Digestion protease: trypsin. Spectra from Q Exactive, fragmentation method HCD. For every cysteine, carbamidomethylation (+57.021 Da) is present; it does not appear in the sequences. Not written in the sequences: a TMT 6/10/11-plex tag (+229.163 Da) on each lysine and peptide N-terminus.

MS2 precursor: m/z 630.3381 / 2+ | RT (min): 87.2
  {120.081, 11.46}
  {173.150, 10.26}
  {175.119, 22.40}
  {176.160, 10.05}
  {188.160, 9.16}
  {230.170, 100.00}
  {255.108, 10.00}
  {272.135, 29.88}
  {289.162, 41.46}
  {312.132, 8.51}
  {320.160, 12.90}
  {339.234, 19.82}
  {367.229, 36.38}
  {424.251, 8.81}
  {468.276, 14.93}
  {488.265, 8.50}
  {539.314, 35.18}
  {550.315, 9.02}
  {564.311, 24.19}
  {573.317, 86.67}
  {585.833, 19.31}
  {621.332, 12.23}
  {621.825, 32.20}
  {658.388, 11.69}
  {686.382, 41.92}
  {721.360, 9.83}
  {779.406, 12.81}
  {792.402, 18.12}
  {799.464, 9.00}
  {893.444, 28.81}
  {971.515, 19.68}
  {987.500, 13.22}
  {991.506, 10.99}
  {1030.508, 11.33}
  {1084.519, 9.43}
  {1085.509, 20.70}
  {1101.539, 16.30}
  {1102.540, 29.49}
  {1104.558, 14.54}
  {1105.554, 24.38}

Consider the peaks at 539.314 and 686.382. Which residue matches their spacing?
Observed difference: 147.068. Matching residue: phenylalanine (F). Residue mass: 147.068.

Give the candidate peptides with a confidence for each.
HTAFIGDRN [almost certain]

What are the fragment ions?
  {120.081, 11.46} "imm F"
  {173.150, 10.26} "?"
  {175.119, 22.40} "?"
  {176.160, 10.05} "?"
  {188.160, 9.16} "?"
  {230.170, 100.00} "tag ion"
  {255.108, 10.00} "?"
  {272.135, 29.88} "y2-NH3"
  {289.162, 41.46} "y2"
  {312.132, 8.51} "?"
  {320.160, 12.90} "int TAF"
  {339.234, 19.82} "a1"
  {367.229, 36.38} "b1"
  {424.251, 8.81} "?"
  {468.276, 14.93} "b2"
  {488.265, 8.50} "?"
  {539.314, 35.18} "b3"
  {550.315, 9.02} "?"
  {564.311, 24.19} "b8++"
  {573.317, 86.67} "?"
  {585.833, 19.31} "?"
  {621.332, 12.23} "prec-H2O++"
  {621.825, 32.20} "prec-NH3++"
  {658.388, 11.69} "a4"
  {686.382, 41.92} "b4"
  {721.360, 9.83} "y6"
  {779.406, 12.81} "?"
  {792.402, 18.12} "y7"
  {799.464, 9.00} "b5"
  {893.444, 28.81} "y8"
  {971.515, 19.68} "b7"
  {987.500, 13.22} "?"
  {991.506, 10.99} "?"
  {1030.508, 11.33} "?"
  {1084.519, 9.43} "?"
  {1085.509, 20.70} "?"
  {1101.539, 16.30} "?"
  {1102.540, 29.49} "?"
  {1104.558, 14.54} "?"
  {1105.554, 24.38} "?"

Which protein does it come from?
Phosphopantothenate--cysteine ligase (PPCS, Q9HAB8), residues 303 to 311.

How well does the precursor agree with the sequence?
Referenced to the computed m/z of 630.3383, the error is -0.4 ppm.

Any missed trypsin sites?
Yes: after R8 (1 in all).